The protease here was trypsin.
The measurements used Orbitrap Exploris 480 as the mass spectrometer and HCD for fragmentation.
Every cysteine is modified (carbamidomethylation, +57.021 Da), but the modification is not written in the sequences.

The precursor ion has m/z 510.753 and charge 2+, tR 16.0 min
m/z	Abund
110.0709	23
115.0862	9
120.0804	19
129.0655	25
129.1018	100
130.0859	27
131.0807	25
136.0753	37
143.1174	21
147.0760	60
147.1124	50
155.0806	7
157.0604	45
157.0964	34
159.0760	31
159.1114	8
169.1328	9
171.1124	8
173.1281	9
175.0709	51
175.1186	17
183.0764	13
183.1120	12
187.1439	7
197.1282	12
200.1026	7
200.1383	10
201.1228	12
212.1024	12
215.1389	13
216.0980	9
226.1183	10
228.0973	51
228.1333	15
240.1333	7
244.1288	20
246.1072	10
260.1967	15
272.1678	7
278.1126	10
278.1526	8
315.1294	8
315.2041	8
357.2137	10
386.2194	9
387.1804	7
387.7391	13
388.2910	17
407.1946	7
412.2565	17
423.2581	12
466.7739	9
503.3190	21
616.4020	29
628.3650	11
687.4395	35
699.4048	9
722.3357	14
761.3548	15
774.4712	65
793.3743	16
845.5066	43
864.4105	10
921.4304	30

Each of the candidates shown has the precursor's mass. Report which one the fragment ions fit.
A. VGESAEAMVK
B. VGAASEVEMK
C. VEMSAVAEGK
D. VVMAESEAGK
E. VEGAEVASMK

The answer is B, VGAASEVEMK. Counting the matched b and y ions gives 4 for A, 9 for B, 2 for C, 2 for D and 3 for E.

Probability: 0.99
Assigned peaks: a2 at 129.1018, y1-NH3 at 130.0859, y1 at 147.1124, b2 at 157.0964, GAA internal at 200.1026, a3 at 200.1383, b3 at 228.1333, y2 at 278.1526, y3 at 407.1946, y6 at 722.3357, y7 at 793.3743, y8 at 864.4105, y9 at 921.4304